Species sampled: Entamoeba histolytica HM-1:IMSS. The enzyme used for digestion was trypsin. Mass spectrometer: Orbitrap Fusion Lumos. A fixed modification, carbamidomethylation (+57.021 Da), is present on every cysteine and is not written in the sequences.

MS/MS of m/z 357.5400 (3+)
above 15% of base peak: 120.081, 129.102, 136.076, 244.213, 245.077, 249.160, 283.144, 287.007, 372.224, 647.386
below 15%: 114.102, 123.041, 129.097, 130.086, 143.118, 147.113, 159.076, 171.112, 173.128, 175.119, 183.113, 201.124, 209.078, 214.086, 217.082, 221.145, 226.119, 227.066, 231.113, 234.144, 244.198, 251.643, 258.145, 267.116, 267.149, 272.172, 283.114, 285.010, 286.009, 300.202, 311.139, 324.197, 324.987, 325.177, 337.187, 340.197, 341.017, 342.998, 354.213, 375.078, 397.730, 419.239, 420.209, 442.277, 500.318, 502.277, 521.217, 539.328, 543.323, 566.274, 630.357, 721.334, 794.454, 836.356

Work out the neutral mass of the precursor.
First m/z − 1.00728, then × 3: 1069.598 Da.

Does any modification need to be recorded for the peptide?
No, there is none to report.

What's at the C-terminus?
K = lysine.

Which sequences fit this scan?
#1 IYFFKPQK (confidence 99%)

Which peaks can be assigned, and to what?
y1+	147.113
y3+	372.224
y4+	500.318
y5+	647.386
y5++	324.197
y6+	794.454
y6++	397.730
y1-H2O+	129.102
y1-NH3+	130.086
y2-NH3+	258.145
y3-H2O+	354.213
y5-NH3+	630.357
a2+	249.160
int. PQ	226.119
int. YF-CO	283.144
int. YF	311.139
imm F	120.081
imm Y	136.076

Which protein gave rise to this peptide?
Leucine-rich repeat containing protein (EHI_164460, B1N3D5), residues 53 to 60.